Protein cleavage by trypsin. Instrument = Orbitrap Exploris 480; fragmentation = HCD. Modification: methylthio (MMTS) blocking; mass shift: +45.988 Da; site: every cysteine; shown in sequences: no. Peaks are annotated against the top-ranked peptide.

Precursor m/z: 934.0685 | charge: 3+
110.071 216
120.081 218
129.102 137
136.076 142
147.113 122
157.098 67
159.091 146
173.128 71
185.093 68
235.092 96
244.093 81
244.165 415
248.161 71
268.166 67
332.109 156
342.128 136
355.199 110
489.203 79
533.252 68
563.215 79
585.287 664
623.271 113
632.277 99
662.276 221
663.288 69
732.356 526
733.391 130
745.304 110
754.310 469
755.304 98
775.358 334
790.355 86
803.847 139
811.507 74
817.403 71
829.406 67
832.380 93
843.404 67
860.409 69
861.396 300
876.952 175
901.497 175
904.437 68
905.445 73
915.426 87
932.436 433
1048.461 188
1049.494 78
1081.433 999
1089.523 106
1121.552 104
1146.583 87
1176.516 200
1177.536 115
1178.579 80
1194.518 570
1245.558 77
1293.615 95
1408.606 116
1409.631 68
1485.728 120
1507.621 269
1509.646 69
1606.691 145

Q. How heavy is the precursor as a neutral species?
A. The neutral mass is 2799.184 Da, from (m/z − 1.00728) × 3.

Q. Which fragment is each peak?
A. y9 1081.433, y5 585.287, y10 1194.518, y6 732.356, b13^2 754.310, y8 932.436, y2 244.165, b6 775.358, y7 861.396, b13 1507.621, b5 662.276, imm(F) 120.081, imm(H) 110.071, b10 1176.516, b9 1048.461, internal SED 332.109, b14 1606.691, imm(Y) 136.076, b14^2 803.847, y1-H2O 129.102, internal PDE 342.128, y1 147.113, y12 1408.606, b11-H2O^2 623.271, b13-H2O^2 745.304, y3-H2O 355.199, b11^2 632.277, a2 235.092, b7 832.380, b8-H2O 915.426, internal DQ 244.093, b4 563.215

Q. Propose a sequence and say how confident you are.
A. LCYHVLGTDQSEDVLCAEFPDEPK
Match confidence: 0.99

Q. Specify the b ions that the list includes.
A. b4, b5, b6, b7, b9, b10, b11, b13 and b14.

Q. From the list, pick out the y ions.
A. y1, y2, y5, y6, y7, y8, y9, y10 and y12.

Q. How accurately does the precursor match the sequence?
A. Since the calculated m/z is 934.0706, the error works out to -2.3 ppm.

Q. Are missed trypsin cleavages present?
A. Count: 0.